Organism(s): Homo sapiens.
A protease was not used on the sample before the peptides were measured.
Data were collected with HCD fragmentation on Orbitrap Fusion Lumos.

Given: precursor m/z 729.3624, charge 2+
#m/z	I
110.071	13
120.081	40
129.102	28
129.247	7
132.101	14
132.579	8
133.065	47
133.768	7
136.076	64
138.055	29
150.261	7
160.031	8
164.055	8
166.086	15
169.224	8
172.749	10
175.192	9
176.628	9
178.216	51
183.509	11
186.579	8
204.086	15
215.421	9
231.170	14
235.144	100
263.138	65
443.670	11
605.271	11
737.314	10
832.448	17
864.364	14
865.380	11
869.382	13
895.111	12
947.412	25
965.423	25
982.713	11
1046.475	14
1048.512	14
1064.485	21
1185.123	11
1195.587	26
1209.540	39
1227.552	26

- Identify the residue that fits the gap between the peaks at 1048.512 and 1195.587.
  The distance between the peaks is 147.075, which fits the residue mass of phenylalanine (F), 147.068.

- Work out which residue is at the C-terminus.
  That is leucine or isoleucine (L/I).

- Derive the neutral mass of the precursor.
  The value is 1456.710 Da, the product of (m/z − 1.00728) and 2.

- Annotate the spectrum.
  132.101 y1+ +I, 231.170 y2+ +V, 832.448 y7+, 1048.512 y9+ +DT, 1195.587 y10+ +F, 263.138 b2+ +VY, 869.382 b7+, 1227.552 b10+ +KET, 737.314 b6-H2O+, 1209.540 b10-H2O+, 605.271 b10-H2O++, 235.144 a2+, 120.081 F immonium, 136.076 Y immonium

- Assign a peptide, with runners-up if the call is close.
    VYFDTENKETVI, 0.99

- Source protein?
  Elongation factor G, mitochondrial (GFM1, Q96RP9), residues 482 to 493.

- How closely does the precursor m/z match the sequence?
  Against the calculated m/z of 729.3616, the error is +1.1 ppm.

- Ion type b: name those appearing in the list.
  b2, b7 and b10.